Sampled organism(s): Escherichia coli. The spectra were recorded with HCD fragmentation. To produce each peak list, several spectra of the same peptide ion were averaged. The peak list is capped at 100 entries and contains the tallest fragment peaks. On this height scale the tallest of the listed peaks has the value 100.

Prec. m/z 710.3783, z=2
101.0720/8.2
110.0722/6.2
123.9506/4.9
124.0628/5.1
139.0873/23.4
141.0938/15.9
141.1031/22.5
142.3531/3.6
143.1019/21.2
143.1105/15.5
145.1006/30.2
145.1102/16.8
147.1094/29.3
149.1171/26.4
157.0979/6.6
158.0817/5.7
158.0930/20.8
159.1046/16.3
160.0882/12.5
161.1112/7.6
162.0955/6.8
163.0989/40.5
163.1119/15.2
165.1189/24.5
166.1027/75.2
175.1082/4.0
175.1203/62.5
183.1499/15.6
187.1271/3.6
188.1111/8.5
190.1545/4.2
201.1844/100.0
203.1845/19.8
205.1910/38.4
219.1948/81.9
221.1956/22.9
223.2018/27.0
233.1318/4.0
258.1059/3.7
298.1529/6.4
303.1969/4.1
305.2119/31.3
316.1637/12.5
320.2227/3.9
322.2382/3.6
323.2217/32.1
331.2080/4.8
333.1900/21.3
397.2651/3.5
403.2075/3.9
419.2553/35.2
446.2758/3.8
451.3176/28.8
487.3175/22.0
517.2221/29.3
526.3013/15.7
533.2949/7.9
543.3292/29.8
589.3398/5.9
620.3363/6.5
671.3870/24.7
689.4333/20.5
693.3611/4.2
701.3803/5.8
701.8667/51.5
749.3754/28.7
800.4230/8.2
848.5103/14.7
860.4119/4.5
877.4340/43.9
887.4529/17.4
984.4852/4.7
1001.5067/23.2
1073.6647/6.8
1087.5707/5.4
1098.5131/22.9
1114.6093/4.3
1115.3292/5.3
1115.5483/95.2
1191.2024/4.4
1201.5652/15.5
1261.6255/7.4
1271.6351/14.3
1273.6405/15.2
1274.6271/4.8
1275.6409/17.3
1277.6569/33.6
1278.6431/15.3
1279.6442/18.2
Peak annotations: y1 +R at 175.1203 | y3 +GT at 333.1900 | y4 +I at 446.2758 | y5 +P at 543.3292 | y6 +Q at 671.3870 | y7 +E at 800.4230 | y8 +S at 887.4529 | y9 +N at 1001.5067 | b1 +(+304.21)-N at 419.2553 | b2 +N at 533.2949 | b3 +S at 620.3363 | b4 +E at 749.3754 | b5 +Q at 877.4340 | b7 +PI at 1087.5707 | y1-NH3 at 158.0930 | y3-NH3 at 316.1637 | y5-NH3 at 526.3013 | y9-NH3 at 984.4852 | b5-NH3 at 860.4119 | precursor-H2O++ at 701.3803 | precursor-NH3++ at 701.8667 | Imm-Q at 101.0720 | cleaved tag at 305.2119
Top candidate: (+304.21)-NNSEQPIGTR (confidence 99%)
Modifications: an iTRAQ 8-plex tag on the N-terminus
Formula: C51[13C]7H98N19[15N]O21
Share of listed intensity explained: 28%
Bonds covered: 8 of 9
Protein: Large ribosomal subunit protein uL14 (rplN, P0ADY3)
Position in protein: 89-98
Order not fixed by the main ion series: G8-T9